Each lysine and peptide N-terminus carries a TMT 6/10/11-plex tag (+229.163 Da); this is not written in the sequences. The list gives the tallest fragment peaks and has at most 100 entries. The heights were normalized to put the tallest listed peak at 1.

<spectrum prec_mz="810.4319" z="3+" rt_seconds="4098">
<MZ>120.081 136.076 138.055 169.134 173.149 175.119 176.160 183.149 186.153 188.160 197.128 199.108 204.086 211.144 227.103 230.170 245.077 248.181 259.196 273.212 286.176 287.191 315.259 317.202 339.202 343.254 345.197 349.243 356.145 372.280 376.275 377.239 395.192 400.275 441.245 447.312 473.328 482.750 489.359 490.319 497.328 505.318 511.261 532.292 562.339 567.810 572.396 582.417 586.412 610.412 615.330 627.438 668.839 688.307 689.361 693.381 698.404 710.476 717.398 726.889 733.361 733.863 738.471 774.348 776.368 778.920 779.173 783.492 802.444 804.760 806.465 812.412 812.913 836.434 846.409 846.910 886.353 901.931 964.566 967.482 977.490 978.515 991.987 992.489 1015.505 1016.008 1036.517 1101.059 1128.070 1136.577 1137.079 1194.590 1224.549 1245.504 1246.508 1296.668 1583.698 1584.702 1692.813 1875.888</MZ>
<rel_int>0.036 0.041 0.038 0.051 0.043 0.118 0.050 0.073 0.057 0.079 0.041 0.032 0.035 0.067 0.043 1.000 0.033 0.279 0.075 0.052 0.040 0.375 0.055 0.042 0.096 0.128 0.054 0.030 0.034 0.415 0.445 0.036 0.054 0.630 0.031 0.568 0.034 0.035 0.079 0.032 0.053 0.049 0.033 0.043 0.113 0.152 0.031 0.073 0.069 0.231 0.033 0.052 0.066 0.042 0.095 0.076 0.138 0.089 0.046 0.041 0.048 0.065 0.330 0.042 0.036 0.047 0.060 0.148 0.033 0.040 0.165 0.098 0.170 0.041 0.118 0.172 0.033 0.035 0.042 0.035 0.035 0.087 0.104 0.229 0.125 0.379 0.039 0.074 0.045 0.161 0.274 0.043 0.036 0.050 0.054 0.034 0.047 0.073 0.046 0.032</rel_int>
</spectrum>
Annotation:
internal-LP-28: 183.149
internal-PE-28: 199.108
internal-LP: 211.144
internal-PE: 227.103
intact tag: 230.170
a1: 259.196
b1: 287.191
internal-PLQ: 339.202
internal-PEE: 356.145
a2: 372.280
y1: 376.275
b2: 400.275
y2: 447.312
b3: 497.328
y3: 562.339
y8^2+: 567.810
a4: 582.417
b4: 610.412
y10^2+: 668.839
y4: 693.381
a5: 710.476
y11^2+: 733.361
y11^2+ 13C: 733.863
b5: 738.471
p-17^3+: 804.760
y5: 806.465
b13^2+: 812.412
b13^2+ 13C: 812.913
y13^2+: 846.409
y13^2+ 13C: 846.910
y14-17^2+: 901.931
b7: 964.566
y7: 978.515
b16^2+: 991.987
b16^2+ 13C: 992.489
y16^2+: 1015.505
Putative IDs:
#1 GLPLQPEESDRGDLMDAK: high
Modified residues: only the fixed ones | Formula: C98[13C]8H175N25[15N]2O35S | Error: +2.7 ppm | Protein's organism: Drosophila melanogaster | Order taken from the database: P6-E7, S9-D10, G12-D13

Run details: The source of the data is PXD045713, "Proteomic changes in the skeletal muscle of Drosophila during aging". The sample under study is from Drosophila melanogaster. Protein cleavage by trypsin. The fragmentation method was HCD, and the measurements were made on Orbitrap Fusion.